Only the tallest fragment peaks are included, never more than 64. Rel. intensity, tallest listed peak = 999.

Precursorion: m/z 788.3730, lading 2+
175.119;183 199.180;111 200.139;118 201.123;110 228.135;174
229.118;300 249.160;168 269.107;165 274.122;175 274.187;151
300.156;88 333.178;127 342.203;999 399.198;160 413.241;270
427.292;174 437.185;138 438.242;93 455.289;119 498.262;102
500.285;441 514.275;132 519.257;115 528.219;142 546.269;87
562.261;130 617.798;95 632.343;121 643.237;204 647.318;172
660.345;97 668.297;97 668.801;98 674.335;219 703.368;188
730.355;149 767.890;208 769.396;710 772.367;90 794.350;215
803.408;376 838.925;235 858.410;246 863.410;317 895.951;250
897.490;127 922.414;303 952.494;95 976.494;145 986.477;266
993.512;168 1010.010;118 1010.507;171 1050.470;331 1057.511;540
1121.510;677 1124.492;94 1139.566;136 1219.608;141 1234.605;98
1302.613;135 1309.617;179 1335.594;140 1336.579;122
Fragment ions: {"274.122": "b2", "437.185": "b3", "863.410": "y9", "976.494": "y10", "1139.566": "y11", "1302.613": "y12"}
Peptide: LC[Carbamidomethyl]YYIGATEDAATK
How sure: 90%
PTMs: carbamidomethylation on C2 | Elemental formula: C69H106N16O24S | Calculated mass: 1574.7287 Da | Precursor mass error: +1.8 ppm | Backbone bonds with an ion: 4 of 13 | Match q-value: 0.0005 | Neutral mass: 1574.731 Da | Order not fixed by the main ion series: L1-C2, G6-K14
Likely interfering peptide: LDLIAQQM[Oxidation]M[Oxidation]PEVR/2 at m/z 788.40, with y1 175.119, b2 229.118, y2 274.187, b3 342.203, b4 455.289, y4 500.285, y5 647.318, y6 794.350, y7 922.414, y8 1050.470, y9 1121.510

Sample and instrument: Sample species: Bos taurus. Recorded for this sample: material: testes parenchyma. The sample was digested using trypsin. Instrument: Q Exactive, HCD.